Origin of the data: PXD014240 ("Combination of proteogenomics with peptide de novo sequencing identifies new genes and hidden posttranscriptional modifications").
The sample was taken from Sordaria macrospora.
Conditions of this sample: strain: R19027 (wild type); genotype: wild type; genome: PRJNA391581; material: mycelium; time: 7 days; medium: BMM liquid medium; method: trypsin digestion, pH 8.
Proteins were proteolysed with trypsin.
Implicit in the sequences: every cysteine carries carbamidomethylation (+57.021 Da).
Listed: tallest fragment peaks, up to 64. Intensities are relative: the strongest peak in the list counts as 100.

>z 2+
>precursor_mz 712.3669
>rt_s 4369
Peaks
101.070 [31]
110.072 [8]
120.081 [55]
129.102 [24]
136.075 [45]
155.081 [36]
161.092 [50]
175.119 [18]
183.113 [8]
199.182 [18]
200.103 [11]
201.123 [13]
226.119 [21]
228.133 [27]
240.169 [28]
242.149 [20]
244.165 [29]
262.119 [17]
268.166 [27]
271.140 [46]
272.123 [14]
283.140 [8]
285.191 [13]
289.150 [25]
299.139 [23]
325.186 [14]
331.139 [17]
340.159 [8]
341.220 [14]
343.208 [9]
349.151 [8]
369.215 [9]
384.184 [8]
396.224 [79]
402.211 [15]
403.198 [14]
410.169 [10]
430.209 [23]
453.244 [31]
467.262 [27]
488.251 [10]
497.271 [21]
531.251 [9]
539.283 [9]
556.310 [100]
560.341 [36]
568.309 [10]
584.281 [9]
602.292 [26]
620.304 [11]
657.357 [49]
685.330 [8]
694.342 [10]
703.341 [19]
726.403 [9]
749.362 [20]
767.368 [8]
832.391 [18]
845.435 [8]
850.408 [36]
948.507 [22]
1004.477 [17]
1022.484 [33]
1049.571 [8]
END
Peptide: FGGSVTAFTPGIQAA
Confidence: almost certain
Calculated monoisotopic mass: 1422.7143 Da
Precursor error: +3.5 ppm
Bonds covered: 7 of 14
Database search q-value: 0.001
Neutral mass: 1422.719 Da
Explained peaks: y6 = 556.310; PGIQ internal = 396.224; Imm-F = 120.081; y2 = 161.092; y7 = 657.357; y3-18 = 271.140; b9-18 = 850.408; Imm-Q = 101.070; PGIQA internal = 467.262; PGI internal = 268.166; b7-18 = 602.292; y3 = 289.150; b5-18 = 430.209; b8-18 = 749.362; b3 = 262.119; b4-18 = 331.139; b11-18 = 1004.477; y3-17 = 272.123; FTPG internal = 403.198; b7 = 620.304; b6-18 = 531.251; y6-17 = 539.283; TPGI internal = 369.215; b4 = 349.151; b8 = 767.368